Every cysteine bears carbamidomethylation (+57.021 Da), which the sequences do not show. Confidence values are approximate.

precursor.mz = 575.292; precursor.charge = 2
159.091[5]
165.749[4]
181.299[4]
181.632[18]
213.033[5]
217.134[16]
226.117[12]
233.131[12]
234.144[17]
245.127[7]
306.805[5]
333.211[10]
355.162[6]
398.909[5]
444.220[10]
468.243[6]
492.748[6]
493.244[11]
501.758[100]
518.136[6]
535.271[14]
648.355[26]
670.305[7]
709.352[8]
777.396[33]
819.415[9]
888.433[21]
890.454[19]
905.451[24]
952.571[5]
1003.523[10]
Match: FPQELSDVSK, probability 0.99
PTMs: none; Formula: C51H80N12O18; Calculated mass: 1148.5714 Da; Bonds covered: 7 of 9; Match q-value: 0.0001; Organism: Saccharomyces cerevisiae; Order not shown by the fragments: S6-D7, S9-K10
Assignments:
y(2) +SK	234.144
y(3) +V	333.211
y(5) +SD	535.271
y(6) +L	648.355
y(7) +E	777.396
y(8) +Q	905.451
y(9)^2 +P	501.758
b(2) +FP	245.127
y(8)-NH3	888.433
y(8)-H2O^2	444.220
y(9)-H2O^2	492.748
y(9)-NH3^2	493.244
a(2)	217.134
int PQ	226.117
int PQE	355.162
int PQEL	468.243
int PQELSD	670.305

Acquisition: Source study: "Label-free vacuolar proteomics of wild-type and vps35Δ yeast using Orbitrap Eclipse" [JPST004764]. The material is from Saccharomyces cerevisiae. Recorded for this sample: strain: BY4741; material: isolated vacuoles; genotype: vps35 deletion; time: stationary phase. Enzyme: trypsin. Instrument = Orbitrap Eclipse; fragmentation = HCD.